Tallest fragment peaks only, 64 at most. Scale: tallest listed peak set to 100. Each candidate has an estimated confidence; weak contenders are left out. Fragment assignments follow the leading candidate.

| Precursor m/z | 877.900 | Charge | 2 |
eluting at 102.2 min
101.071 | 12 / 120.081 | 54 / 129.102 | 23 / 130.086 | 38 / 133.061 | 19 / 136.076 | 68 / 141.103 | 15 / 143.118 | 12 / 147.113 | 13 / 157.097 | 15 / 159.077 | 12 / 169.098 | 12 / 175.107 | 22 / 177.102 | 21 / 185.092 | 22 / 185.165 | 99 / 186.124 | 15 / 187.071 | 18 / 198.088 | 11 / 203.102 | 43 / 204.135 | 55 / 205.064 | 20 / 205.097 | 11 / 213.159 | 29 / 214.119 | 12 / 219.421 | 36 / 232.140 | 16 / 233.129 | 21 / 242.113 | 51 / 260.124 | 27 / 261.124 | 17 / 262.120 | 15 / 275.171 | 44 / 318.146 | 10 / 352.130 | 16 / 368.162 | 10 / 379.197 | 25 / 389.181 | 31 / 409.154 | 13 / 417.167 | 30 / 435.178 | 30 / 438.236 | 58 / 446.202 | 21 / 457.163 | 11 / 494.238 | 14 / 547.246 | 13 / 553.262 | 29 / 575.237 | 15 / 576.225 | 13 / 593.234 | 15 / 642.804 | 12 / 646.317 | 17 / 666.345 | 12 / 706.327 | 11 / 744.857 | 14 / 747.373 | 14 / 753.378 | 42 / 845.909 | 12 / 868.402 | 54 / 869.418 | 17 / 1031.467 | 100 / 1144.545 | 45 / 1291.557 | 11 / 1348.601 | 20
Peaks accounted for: nothing assigned
Top hit: unidentified
Neutral mass: 1753.785 Da

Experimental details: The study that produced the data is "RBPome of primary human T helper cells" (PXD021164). Sample species: Homo sapiens. Experimental condition: material: CD4+ T helper cells (TH0 culture); treatment: UV crosslinking; extract: oligo-dT RNA interactome capture eluate, RNase treated. The protease here was trypsin. Instrument: Q Exactive HF (fragmentation by HCD).